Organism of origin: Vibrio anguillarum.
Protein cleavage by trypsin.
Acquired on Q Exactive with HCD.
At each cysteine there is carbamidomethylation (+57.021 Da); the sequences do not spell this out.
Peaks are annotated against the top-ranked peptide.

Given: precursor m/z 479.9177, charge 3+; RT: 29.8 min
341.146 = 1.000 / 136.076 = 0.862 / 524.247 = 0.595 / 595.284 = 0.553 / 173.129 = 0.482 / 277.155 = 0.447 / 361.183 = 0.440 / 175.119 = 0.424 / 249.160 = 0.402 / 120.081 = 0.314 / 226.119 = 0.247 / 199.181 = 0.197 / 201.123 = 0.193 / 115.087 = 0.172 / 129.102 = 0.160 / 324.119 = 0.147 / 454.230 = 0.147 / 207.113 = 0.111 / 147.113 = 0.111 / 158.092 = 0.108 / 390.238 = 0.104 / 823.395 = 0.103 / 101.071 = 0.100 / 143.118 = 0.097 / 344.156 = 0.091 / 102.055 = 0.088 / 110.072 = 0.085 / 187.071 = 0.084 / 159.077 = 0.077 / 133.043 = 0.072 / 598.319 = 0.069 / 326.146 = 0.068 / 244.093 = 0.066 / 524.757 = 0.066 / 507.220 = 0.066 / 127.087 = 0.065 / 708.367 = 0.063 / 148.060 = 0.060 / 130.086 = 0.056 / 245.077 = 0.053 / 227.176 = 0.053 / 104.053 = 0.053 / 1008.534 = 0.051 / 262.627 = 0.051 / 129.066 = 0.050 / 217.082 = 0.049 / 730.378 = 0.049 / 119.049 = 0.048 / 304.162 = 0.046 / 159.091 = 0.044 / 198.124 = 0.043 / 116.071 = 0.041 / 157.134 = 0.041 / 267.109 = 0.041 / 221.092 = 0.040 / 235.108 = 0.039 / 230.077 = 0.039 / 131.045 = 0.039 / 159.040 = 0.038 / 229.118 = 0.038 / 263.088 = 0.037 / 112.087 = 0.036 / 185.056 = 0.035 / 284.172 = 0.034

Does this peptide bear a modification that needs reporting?
Negative.

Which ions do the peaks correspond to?
175.12 -> y1+, 304.16 -> y2+, 361.18 -> y3+, 524.25 -> y4+, 262.63 -> y4++, 595.28 -> y5+, 708.37 -> y6+, 823.40 -> y7+, 524.76 -> y9++, 277.16 -> b2+, 390.24 -> b3+, 730.38 -> b6+, 158.09 -> y1-NH3+, 344.16 -> y3-NH3+, 507.22 -> y4-NH3+, 598.32 -> b5-NH3+, 249.16 -> a2+, 159.08 -> internal GE-CO, 187.07 -> internal GE, 198.12 -> internal PQ-CO, 201.12 -> internal DL-CO, 207.11 -> internal AY-CO, 221.09 -> internal YG, 226.12 -> internal PQ, 229.12 -> internal DL, 235.11 -> internal AY, 244.09 -> internal QD, 341.15 -> internal PQD, 454.23 -> internal IPQD, 101.07 -> Q immonium, 102.06 -> E immonium, 112.09 -> R-NH3 immonium, 136.08 -> Y immonium

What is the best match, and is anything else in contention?
#1 LYIPQDLAYGER - 99%

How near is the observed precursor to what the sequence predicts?
The deviation from the calculated m/z of 479.9173 is +0.9 ppm.

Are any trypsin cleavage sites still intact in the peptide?
Missed sites: 0.

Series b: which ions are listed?
b2, b3 and b6.

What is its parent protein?
Peptidyl-prolyl cis-trans isomerase (DYL72_05485, A0A289GD43), residues 173 to 184 (shared; other genes: 1).